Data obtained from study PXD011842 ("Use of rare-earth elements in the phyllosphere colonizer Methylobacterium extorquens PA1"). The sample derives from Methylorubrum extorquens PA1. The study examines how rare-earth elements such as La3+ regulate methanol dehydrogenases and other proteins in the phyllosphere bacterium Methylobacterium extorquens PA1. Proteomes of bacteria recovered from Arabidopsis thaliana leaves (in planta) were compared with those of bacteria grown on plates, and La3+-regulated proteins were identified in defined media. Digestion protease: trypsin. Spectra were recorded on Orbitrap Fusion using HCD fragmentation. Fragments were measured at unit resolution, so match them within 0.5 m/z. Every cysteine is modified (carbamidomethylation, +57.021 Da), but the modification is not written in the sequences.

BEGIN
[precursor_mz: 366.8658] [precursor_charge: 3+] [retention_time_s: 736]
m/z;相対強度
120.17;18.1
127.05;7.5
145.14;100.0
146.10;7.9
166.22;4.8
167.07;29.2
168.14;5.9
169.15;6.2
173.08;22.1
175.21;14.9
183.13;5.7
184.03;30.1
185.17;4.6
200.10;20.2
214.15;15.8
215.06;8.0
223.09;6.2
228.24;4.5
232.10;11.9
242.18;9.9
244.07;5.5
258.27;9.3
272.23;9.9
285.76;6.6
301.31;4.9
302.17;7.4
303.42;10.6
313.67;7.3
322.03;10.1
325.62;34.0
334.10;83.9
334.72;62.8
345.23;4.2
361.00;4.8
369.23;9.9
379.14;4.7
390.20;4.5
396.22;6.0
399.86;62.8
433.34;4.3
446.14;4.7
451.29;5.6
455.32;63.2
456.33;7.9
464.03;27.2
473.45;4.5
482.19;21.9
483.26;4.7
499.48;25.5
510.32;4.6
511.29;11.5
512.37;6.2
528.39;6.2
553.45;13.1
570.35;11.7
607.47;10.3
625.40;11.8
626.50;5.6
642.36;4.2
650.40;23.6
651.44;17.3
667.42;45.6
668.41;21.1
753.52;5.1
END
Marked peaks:
a2: 145.14
b2: 173.08
y1: 175.21
y2: 272.23
y5++: 285.76
y6++: 334.10
y7++: 399.86
y8++: 464.03
y9++: 499.48
b5-H2O: 511.29
y5: 570.35
y6-NH3: 650.40
y6: 667.42
y6 iso1: 668.41
Best hit: TAQMPAARPR
Confidence: high
PTMs: none
Error: -0.8 ppm
Matched intensity: 44%
Cleavages seen: 7 of 9
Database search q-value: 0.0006